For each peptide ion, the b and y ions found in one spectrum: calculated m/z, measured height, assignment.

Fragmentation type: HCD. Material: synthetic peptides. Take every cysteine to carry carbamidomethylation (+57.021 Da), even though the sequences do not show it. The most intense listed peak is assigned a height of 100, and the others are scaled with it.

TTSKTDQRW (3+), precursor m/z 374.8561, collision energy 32
203.103 5 b2
205.097 4 y1
361.198 6 y2
417.217 14 y6(2+)
460.733 11 y7(2+)
489.257 100 y3
511.257 8 y8(2+)
604.284 28 y4
705.331 97 y5
833.426 15 y6
920.458 3 y7

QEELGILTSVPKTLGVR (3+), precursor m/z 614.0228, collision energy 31
175.119 11 y1
258.108 15 b2
331.209 4 y3
337.221 2 y6(2+)
385.748 40 y7(2+)
387.151 10 b3
435.282 4 y8(2+)
444.293 3 y4
478.798 8 y9(2+)
500.235 2 b4
529.322 30 y10(2+)
545.341 15 y5
585.864 81 y11(2+)
642.406 20 y12(2+)
670.341 5 b6
670.917 99 y13(2+)
673.436 7 y6
727.459 32 y14(2+)
770.488 100 y7
791.980 24 y15(2+)
869.557 8 y8
956.589 14 y9
1057.636 16 y10
1170.720 7 y11

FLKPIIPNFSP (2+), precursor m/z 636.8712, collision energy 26
116.071 77 y1
203.103 56 y2
261.160 9 b2
350.171 3 y3
389.255 6 b3
405.268 3 b7(2+)
462.289 12 b8(2+)
464.214 1 y4
486.307 1 b4
535.823 36 b9(2+)
561.267 52 y5
579.340 26 b10(2+)
599.392 6 b5
674.351 5 y6
712.476 100 b6
809.528 2 b7
884.488 11 y8
923.571 35 b8
1012.583 12 y9
1070.640 35 b9
1157.672 63 b10

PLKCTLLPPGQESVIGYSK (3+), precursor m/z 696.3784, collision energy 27
147.113 2 y1
211.144 2 b2
234.145 2 y2
339.239 2 b3
357.204 1 b6(2+)
413.746 2 b7(2+)
454.230 4 y4
462.273 6 b8(2+)
539.310 1 b10(2+)
567.314 3 y5
582.798 5 y11(2+)
600.317 2 b5
603.339 2 b11(2+)
631.325 100 y12(2+)
667.860 2 b12(2+)
687.867 5 y13(2+)
713.401 4 b6
753.414 4 y7
826.486 30 b7
882.457 5 y8
1010.515 1 y9
1067.537 4 y10
1164.589 15 y11
1261.642 7 y12

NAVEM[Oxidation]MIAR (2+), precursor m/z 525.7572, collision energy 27
175.119 48 y1
186.087 42 b2
285.156 42 b3
433.217 21 y7(2+)
637.316 24 y5
766.359 100 y6
865.427 71 y7

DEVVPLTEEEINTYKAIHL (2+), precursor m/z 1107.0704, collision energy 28
245.077 40 b2
269.161 25 y2
344.145 97 b3
382.245 3 y3
443.214 19 b4
453.282 5 y4
540.266 3 b5
581.377 4 y5
653.350 1 b6
665.854 1 y11(2+)
730.375 1 y12(2+)
744.440 3 y6
754.398 2 b7
780.899 5 y13(2+)
837.441 1 y14(2+)
845.488 3 y7
883.441 1 b8
885.967 100 y15(2+)
935.501 13 y16(2+)
959.531 6 y8
985.036 3 y17(2+)
1012.483 1 b9
1041.523 3 b18(2+)
1049.557 1 y18(2+)
1072.615 3 y9
1141.526 1 b10
1201.658 3 y10
1254.610 1 b11
1330.700 2 y11
1459.743 1 y12

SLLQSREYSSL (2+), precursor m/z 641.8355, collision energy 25
132.102 23 y1
201.123 100 b2
219.134 93 y2
306.166 31 y3
314.207 38 b3
407.725 3 b7(2+)
442.266 12 b4
469.229 6 y4
485.235 8 y8(2+)
489.256 11 b8(2+)
529.298 3 b5
532.772 29 b9(2+)
541.777 67 y9(2+)
576.288 12 b10(2+)
598.320 3 y10(2+)
685.399 11 b6
754.373 14 y6
814.442 26 b7
841.405 80 y7
969.464 99 y8
977.505 68 b8
1064.537 78 b9
1082.548 69 y9
1151.569 23 b10

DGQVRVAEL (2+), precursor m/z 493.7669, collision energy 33
132.102 87 y1
173.056 24 b2
261.145 8 y2
278.646 13 b5(2+)
301.114 40 b3
328.180 7 b6(2+)
332.182 5 y3
363.698 5 b7(2+)
400.183 6 b4
407.743 1 y7(2+)
556.284 48 b5
587.351 64 y5
655.352 31 b6
686.420 77 y6
726.389 80 b7
814.478 22 y7
855.432 100 b8
871.500 18 y8

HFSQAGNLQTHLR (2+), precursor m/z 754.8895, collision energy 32
175.119 22 y1
285.135 80 b2
288.203 5 y2
372.167 5 b3
425.262 5 y3
500.225 5 b4
526.310 10 y4
571.262 8 b5
654.368 6 y5
686.360 7 y12(2+)
767.452 7 y6
855.411 16 b8
881.495 4 y7
938.517 27 y8
1009.554 27 y9
1137.612 17 y10
1224.644 100 y11
1371.713 33 y12

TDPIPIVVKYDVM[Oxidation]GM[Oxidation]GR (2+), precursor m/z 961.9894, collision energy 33
175.119 24 y1
217.082 18 b2
314.135 96 b3
427.219 37 b4
436.197 6 y4
544.747 6 y9(2+)
637.356 4 b6
643.815 6 y11(2+)
682.301 13 y6
736.424 5 b7
748.884 100 y13(2+)
797.328 7 y7
853.952 30 y15(2+)
960.391 28 y8
1088.486 25 y9
1187.555 23 y10
1286.623 5 y11
1496.760 22 y13

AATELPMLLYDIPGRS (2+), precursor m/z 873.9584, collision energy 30
143.081 3 b2
244.129 10 b3
262.151 1 y2
319.172 2 y3
373.172 23 b4
416.225 48 y4
486.256 11 b5
517.287 1 y9(2+)
529.309 27 y5
583.309 2 b6
631.334 12 y11(2+)
644.336 11 y6
687.876 3 y12(2+)
714.349 3 b7
807.400 20 y7
827.433 4 b8
920.484 17 y8
940.517 2 b9
1033.568 8 y9
1103.581 1 b10
1164.608 5 y10
1218.608 1 b11
1261.661 100 y11
1331.692 1 b12
1374.745 7 y12
1503.788 2 y13
1604.835 1 y14

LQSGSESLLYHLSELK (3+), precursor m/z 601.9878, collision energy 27
147.113 9 y1
242.150 32 b2
260.197 10 y2
329.182 4 b3
363.711 3 y6(2+)
476.271 5 y4
589.356 4 y5
601.843 53 y10(2+)
666.364 4 y11(2+)
726.414 11 y6
738.391 10 y13(2+)
772.883 8 b14(2+)
781.907 100 y14(2+)
845.936 6 y15(2+)
889.478 13 y7
1002.562 23 y8

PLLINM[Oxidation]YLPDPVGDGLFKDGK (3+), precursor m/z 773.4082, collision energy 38
147.113 66 y1
204.134 40 y2
211.144 100 b2
319.161 27 y3
324.228 65 b3
437.312 24 b4
447.256 38 y4
551.355 33 b5
566.803 33 y11(2+)
594.325 37 y5
698.391 26 b6
764.430 50 y7
861.454 43 b7
879.457 20 y8
936.479 84 y9
941.456 30 y17(2+)
974.538 38 b8
1132.600 46 y11
1344.679 22 y13